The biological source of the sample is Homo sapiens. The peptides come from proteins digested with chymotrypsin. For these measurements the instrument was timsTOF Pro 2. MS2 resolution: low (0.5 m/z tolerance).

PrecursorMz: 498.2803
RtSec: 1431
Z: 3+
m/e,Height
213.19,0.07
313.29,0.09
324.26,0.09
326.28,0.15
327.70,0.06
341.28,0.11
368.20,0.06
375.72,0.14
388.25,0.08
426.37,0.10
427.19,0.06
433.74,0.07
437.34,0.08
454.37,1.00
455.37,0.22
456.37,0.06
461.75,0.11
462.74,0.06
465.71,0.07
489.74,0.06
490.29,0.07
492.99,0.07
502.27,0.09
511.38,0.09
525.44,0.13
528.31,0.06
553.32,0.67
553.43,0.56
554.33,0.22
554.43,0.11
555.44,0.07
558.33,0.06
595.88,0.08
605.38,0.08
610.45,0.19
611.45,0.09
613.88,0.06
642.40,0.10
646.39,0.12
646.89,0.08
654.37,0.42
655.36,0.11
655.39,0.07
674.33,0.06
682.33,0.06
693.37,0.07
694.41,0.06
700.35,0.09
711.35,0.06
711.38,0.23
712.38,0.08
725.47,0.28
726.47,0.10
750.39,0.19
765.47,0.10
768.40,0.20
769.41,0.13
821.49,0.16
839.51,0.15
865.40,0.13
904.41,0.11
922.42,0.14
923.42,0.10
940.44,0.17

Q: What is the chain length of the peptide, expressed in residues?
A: It contains 15 residues.

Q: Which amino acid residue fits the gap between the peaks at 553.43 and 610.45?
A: The observed gap, 57.02, agrees with the residue mass of glycine (G), 57.02.

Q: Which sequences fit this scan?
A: KLVLVGDGGTGKTTF (confidence 0.99)

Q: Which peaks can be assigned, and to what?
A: 368.20 (y3); 553.32 (y5); 654.37 (y6); 327.70 (y6²⁺); 711.38 (y7); 768.40 (y8); 940.44 (y10); 341.28 (b3); 454.37 (b4); 553.43 (b5); 610.45 (b6); 725.47 (b7); 839.51 (b9); 613.88 (b13²⁺); 693.37 (y7-H2O); 750.39 (y8-H2O); 865.40 (y9-H2O); 511.38 (y11-H2O²⁺); 324.26 (b3-NH3); 437.34 (b4-NH3); 821.49 (b9-H2O); 490.29 (b11-H2O²⁺); 313.29 (a3); 426.37 (a4); 525.44 (a5); 461.75 (b10-H2O²⁺ or y10-H2O²⁺); 455.37 (b4 iso1); 554.33 (b5 iso1); 611.45 (b6 iso1); 655.36 (y6 iso1); 712.38 (y7 iso1); 726.47 (b7 iso1); 769.41 (y8 iso1)

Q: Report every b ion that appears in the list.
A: b3, b4, b5, b6, b7, b9 and b13.

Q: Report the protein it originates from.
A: GTP-binding nuclear protein Ran (RAN, P62826), residues 12 to 26.

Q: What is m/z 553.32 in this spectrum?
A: The peak at m/z 553.32 belongs to y5, i.e. the last 5 residues (GKTTF), charge 1+.

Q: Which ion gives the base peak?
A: That peak, m/z 454.37, is b4: the first 4 residues (KLVL), charge 1+.